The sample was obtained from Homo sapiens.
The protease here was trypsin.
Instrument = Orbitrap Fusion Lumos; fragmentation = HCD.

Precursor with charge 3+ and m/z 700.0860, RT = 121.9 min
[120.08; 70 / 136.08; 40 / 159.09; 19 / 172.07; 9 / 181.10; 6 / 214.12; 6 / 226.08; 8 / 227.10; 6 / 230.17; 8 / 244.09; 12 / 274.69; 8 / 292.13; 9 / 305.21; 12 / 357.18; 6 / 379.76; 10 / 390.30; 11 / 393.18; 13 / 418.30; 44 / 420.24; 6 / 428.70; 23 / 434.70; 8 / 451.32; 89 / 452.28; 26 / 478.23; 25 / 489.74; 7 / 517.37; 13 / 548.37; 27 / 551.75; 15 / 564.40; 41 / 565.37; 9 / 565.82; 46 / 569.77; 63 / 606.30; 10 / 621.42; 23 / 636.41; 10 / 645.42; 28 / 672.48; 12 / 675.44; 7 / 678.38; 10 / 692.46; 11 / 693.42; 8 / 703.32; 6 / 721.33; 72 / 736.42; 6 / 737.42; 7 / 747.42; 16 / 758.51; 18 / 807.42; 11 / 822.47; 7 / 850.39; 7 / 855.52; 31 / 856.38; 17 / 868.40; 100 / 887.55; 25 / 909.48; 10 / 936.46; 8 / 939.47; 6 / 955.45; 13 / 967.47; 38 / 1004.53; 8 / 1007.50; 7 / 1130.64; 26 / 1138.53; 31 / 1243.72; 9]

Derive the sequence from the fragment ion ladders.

With m/z 700.0860 and charge 3+, the precursor has a neutral mass of 2097.236 Da.

Starting from water plus a proton (19.018), the y series reads from the C-terminus:
y1 451.32: +432.30 = K(+304.21)
y2 564.40: +113.08 = L/I
y3 692.46: +128.06 = Q
y4 855.52: +163.06 = Y
Whole peptide (MH+) minus the last y ion: 1242.72 = an unresolved gap

b series, reading in from the N-terminus, initial value a proton (1.007):
b1 418.30: +417.29 = L/I with the terminal +304.21
b2 517.37: +99.07 = V
b3 645.42: +128.05 = Q
b4 758.51: +113.09 = L/I
b5 887.55: +129.04 = E
b7 1130.64: +243.09 = a gap (could be D + Q, or E + N, or G + W, in either order)
b8 1243.72: +113.08 = L/I

So far the sequence reads (tmtpro)-LVQLE{243.09}LYQLK(tmtpro), with masses in place of the unread parts. Mass does not tell L from I, so L stands for either.

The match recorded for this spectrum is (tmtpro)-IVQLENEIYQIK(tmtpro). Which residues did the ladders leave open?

243.09 = NE (calculated 243.086)
The peptide's calculated mass is 2097.233 Da.

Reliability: high
Peaks accounted for:
m/z 451.32: y1
m/z 564.40: y2
m/z 692.46: y3
m/z 855.52: y4
m/z 418.30: b1
m/z 517.37: b2
m/z 645.42: b3
m/z 758.51: b4
m/z 887.55: b5
m/z 1130.64: b7
m/z 1243.72: b8
m/z 675.44: y3-NH3
m/z 390.30: a1
m/z 357.18: internal LEN
m/z 136.08: Imm-Y
m/z 305.21: intact tag